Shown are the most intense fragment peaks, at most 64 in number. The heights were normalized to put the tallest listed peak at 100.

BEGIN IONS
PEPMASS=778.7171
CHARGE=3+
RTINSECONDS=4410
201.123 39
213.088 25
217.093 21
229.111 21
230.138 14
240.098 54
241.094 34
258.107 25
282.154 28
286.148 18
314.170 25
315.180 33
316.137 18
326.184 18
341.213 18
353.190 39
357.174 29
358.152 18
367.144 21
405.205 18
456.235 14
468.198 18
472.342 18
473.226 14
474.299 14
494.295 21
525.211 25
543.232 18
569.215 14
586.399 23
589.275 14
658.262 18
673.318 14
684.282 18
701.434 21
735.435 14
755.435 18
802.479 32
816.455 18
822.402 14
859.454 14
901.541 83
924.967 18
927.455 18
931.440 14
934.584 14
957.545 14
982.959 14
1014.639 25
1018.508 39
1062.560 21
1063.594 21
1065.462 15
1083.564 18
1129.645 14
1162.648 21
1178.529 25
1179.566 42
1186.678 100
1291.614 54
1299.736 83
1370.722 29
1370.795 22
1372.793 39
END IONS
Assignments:
b2-H2O+	240.098
b2+	258.107
b4-H2O+	468.198
y5+	586.399
y6+	701.434
y7+	816.455
y16++	924.967
y9+	1018.508
y10+	1178.529
y11+	1291.614
Proposed peptides:
1. EQLDLEALMLC[+57.0215]SDDDLKGIR | 90%
Precursor error: +2.2 ppm; Matched intensity: 18%; Bond coverage: 8 of 19; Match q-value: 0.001

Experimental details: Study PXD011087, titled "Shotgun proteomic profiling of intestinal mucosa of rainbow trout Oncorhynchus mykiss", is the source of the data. The sample was prepared from Oncorhynchus mykiss. Experimental condition: material: posterior intestinal mucosa; treatment: Yersinia ruckeri biotype 2 (A7959-11) bath exposure; time: 3 days post exposure; extract: FASP tryptic digest. Proteolysis: trypsin. MS used: TripleTOF 5600.